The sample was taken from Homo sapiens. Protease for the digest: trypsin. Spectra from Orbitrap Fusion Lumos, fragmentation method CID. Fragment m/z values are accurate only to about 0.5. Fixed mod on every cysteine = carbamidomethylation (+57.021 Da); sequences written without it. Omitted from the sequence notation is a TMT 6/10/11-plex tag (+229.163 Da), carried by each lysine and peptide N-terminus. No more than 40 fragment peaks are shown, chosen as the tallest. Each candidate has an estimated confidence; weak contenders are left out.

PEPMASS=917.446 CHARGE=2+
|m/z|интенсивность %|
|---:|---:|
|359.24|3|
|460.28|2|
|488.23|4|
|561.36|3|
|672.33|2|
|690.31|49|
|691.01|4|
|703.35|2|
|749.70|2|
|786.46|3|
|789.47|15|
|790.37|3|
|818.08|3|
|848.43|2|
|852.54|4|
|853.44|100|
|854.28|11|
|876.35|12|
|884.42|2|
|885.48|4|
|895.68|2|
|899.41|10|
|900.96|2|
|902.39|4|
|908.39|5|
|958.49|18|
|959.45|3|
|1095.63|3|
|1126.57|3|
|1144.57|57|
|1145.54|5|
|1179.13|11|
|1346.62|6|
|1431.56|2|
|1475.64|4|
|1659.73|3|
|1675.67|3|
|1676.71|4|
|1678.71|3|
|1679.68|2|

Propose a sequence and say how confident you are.
1. EESDWPASGSSSPLR | high, 99%

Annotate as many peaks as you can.
- 1144.57: y11+
- 690.31: b4+
- 958.49: y10+
- 876.35: b5+
- 1346.62: y13+
- 908.39: precursor-H2O++
- 1145.54: y11+ M+1
- 1475.64: y14+
- 488.23: b2+
- 1126.57: y11-H2O+
- 959.45: y10+ M+1
- 359.24: b1+
- 1659.73: b14+
- 848.43: a5+
- 703.35: y7+
- 460.28: a2+
- 1431.56: b12-H2O+
- 672.33: b4-H2O+

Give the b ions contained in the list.
b1, b2, b4, b5 and b14.